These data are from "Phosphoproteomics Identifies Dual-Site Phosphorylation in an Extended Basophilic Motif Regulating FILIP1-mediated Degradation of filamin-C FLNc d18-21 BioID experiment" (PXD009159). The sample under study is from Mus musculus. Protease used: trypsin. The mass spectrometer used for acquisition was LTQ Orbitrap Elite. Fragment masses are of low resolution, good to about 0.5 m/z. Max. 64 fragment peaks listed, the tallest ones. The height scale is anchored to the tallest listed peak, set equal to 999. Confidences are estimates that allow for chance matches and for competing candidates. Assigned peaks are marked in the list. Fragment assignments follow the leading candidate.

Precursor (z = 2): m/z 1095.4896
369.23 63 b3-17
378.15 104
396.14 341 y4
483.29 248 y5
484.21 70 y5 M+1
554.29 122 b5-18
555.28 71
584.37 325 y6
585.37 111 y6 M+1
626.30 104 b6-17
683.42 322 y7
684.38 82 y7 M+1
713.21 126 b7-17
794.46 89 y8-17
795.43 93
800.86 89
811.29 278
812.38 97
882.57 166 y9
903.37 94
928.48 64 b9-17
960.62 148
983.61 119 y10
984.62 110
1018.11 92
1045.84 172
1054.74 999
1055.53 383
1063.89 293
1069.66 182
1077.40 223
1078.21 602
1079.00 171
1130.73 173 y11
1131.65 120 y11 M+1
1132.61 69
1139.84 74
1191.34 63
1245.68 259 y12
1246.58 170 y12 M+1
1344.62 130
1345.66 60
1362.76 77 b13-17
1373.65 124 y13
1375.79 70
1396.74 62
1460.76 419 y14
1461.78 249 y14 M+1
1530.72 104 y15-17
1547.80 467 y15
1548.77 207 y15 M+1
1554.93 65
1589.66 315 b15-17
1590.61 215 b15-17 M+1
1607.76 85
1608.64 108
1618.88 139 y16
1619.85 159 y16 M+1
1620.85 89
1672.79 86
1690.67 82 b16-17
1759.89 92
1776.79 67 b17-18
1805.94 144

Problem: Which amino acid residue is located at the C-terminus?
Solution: Lysine, written K.

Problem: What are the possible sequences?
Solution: QQEGEASSQDM[Oxidation]TAQVTSPSGK[Label:13C(6)15N(2)] (99%)

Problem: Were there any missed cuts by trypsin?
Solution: No missed cleavages.

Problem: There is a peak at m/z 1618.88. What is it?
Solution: Identity of m/z 1618.88: y16 - the last 16 residues (ASSQDMTAQVTSPSGK), charge 1+.

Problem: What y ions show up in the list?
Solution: y4, y5, y6, y7, y9, y10, y11, y12, y13, y14, y15 and y16.